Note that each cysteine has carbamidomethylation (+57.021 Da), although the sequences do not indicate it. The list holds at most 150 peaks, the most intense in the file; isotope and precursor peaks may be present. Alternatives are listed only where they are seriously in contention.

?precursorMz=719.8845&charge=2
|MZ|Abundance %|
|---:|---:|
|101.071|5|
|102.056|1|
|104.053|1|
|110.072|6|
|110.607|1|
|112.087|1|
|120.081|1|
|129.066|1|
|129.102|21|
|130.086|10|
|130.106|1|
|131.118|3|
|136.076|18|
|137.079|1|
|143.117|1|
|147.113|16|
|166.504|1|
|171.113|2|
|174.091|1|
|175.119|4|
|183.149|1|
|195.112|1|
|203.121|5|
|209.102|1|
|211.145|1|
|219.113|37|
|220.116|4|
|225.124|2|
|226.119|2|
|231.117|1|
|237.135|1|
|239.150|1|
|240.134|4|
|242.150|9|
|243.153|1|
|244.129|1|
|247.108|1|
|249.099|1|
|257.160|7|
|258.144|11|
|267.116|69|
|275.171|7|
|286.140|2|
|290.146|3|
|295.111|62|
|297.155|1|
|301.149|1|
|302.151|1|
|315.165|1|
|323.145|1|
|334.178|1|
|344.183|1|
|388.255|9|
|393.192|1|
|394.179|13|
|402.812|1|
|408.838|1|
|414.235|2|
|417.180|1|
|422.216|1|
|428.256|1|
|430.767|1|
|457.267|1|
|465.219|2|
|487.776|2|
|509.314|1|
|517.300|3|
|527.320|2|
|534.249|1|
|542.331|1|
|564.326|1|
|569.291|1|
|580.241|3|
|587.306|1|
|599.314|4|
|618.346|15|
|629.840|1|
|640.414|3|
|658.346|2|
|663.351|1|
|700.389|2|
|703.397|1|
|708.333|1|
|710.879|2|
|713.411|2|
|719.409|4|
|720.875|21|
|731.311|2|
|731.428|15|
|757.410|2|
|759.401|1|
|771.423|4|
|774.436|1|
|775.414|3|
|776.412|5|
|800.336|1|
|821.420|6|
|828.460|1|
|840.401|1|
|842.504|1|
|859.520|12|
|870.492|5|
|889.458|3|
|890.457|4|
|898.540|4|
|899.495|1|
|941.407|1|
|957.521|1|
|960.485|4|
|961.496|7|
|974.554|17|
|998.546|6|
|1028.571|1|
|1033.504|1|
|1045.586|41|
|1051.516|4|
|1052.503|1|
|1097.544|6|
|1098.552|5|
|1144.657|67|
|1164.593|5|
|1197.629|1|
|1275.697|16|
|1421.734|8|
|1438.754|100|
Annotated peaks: 147.113 = y1; 275.171 = y2; 388.255 = y3; 517.300 = y4; 618.346 = y5; 731.428 = y6; 859.520 = y7; 974.554 = y8; 487.776 = y8^2; 1045.586 = y9; 1144.657 = y10; 1275.697 = y11; 295.111 = b2; 394.179 = b3; 465.219 = b4; 580.241 = b5; 708.333 = b6; 821.420 = b7; 1051.516 = b9; 1164.593 = b10; 129.102 = y1-H2O; 130.086 = y1-NH3; 257.160 = y2-H2O; 258.144 = y2-NH3; 713.411 = y6-H2O; 842.504 = y7-NH3; 957.521 = y8-NH3; 1028.571 = y9-NH3; 629.840 = y11-NH3^2; 1033.504 = b9-H2O; 267.116 = a2; 710.879 = parent-H2O^2; 1438.754 = parent; 143.117 = internal VA-CO; 171.113 = internal VA; 203.121 = internal MV-CO; 231.117 = internal MV; 242.150 = internal LQ; 244.129 = internal DK; 286.140 = internal VAD; 302.151 = internal MVA; 315.165 = internal ADK; 344.183 = internal ITE; 414.235 = internal VADK; 417.180 = internal MVAD; 457.267 = internal ITEL; 101.071 = immonium Q; 102.056 = immonium E; 104.053 = immonium M; 136.076 = immonium Y; 130.106 = y1-H2O 13C; 137.079 = immonium Y 13C; 243.153 = internal LQ 13C
Ranked matches:
1. YMVADKITELQK [99%]
Mass error: +0.5 ppm | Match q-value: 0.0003

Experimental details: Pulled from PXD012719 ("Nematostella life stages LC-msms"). This sample is of Nematostella vectensis origin. The proteins were cleaved with trypsin. Mass spectrometer: Q Exactive. Multiply charged fragments may be listed at their singly charged m/z, since the data were charge-deconvoluted.